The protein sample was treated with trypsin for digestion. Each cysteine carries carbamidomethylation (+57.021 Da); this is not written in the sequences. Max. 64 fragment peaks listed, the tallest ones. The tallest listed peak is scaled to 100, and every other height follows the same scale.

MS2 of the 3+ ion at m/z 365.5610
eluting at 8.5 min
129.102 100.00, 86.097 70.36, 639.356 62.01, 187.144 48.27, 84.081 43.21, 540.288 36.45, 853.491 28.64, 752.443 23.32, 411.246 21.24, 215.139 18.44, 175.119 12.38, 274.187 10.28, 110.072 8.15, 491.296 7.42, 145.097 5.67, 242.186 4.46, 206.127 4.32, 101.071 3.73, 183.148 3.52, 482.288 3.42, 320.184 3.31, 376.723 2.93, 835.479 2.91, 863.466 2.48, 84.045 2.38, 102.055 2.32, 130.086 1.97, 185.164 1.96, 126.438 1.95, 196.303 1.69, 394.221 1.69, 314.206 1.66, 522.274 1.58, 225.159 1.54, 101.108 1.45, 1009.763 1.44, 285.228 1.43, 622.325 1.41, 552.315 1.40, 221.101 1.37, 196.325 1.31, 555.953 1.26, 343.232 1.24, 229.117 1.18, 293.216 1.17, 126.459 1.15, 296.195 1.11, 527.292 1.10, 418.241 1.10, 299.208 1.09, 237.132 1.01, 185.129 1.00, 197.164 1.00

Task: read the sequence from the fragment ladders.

The 3+ precursor at m/z 365.5610 corresponds to a neutral mass of 1093.661 Da.

y series from the C-terminal end, starting value H2O + H+ (19.018):
y1 175.119: +156.101 = R
y2 274.187: +99.068 = V
y3 411.246: +137.059 = H
y4 540.288: +129.042 = E
y5 639.356: +99.068 = V
y6 752.443: +113.087 = L/I
y7 853.491: +101.048 = T
Delta mass, final y ion to intact peptide (MH+): 241.18 = perhaps K + L/I (order unknown)

From a start of one proton (1.007), the b ions read from the N-terminal end:
b2 242.186: +241.179 = perhaps K + L/I (order unknown)
b3 343.232: +101.046 = T

Sequence with mass gaps: [241.179 Da]TLVEHVR. Each L may be isoleucine.

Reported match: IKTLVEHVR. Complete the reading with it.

241.179 = IK (calculated 241.179)
The whole peptide comes to 1093.661 Da, against 1093.661 measured.

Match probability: 99%
Peaks accounted for: imm(L/I) = 86.097 | y5 = 639.356 | internal TL-28 = 187.144 | imm(K-17) = 84.081 | y4 = 540.288 | y7 = 853.491 | y6 = 752.443 | y3 = 411.246 | internal TL = 215.139 | y1 = 175.119 | y2 = 274.187 | imm(H) = 110.072 | y8(2+) = 491.296 | b2 = 242.186 | y3(2+) = 206.127 | y8-18(2+) = 482.288 | y5(2+) = 320.184 | y6(2+) = 376.723 | y7-18 = 835.479 | imm(E-18) = 84.045 | imm(E) = 102.055 | y3-17 = 394.221 | internal TLV = 314.206 | y4-18 = 522.274 | b2-17 = 225.159 | imm(K) = 101.108 | y5-17 = 622.325 | b3 = 343.232 | internal VE = 229.117 | internal TLV-18 = 296.195 | y7-18(2+) = 418.241